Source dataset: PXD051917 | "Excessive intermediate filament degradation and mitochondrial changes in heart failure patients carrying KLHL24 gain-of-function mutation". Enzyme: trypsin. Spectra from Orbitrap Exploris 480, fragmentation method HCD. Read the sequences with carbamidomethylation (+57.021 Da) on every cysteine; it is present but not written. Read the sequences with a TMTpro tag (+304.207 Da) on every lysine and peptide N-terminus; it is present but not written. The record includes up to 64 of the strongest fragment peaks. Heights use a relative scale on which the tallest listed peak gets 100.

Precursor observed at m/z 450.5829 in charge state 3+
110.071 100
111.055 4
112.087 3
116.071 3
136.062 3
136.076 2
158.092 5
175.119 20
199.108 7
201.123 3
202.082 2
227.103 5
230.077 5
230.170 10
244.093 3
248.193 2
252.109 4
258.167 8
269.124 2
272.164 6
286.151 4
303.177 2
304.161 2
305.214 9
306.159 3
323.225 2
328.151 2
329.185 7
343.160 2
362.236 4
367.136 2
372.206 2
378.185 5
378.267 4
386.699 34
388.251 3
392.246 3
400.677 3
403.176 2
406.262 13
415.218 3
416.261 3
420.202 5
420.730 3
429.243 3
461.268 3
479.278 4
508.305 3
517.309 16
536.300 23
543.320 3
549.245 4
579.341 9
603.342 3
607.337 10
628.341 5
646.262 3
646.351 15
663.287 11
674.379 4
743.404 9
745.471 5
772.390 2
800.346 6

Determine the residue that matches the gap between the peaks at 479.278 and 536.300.
Subtraction gives 57.022, which matches the residue mass of glycine (G) (57.021).

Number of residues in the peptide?
Residue count: 10.

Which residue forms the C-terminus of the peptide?
Arginine (R).

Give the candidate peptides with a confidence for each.
SSGAPETLQR - 0.99

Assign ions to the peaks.
  112.087 imm(R-NH3)
  158.092 y1-NH3
  175.119 y1
  286.151 y2-NH3
  303.177 y2
  305.214 intact tag
  328.151 internal PET
  372.206 y6++
  392.246 b1
  416.261 y3
  461.268 b2-H2O
  479.278 b2
  508.305 a3
  517.309 y4
  536.300 b3
  579.341 a4
  607.337 b4
  628.341 y5-H2O
  646.351 y5
  743.404 y6

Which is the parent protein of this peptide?
Threonine--tRNA ligase, mitochondrial (TARS2, Q9BW92), residues 266 to 275.

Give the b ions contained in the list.
b1, b2, b3 and b4.

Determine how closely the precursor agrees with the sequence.
Expected m/z 450.5830; deviation -0.2 ppm.

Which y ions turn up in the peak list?
y1, y2, y3, y4, y5 and y6.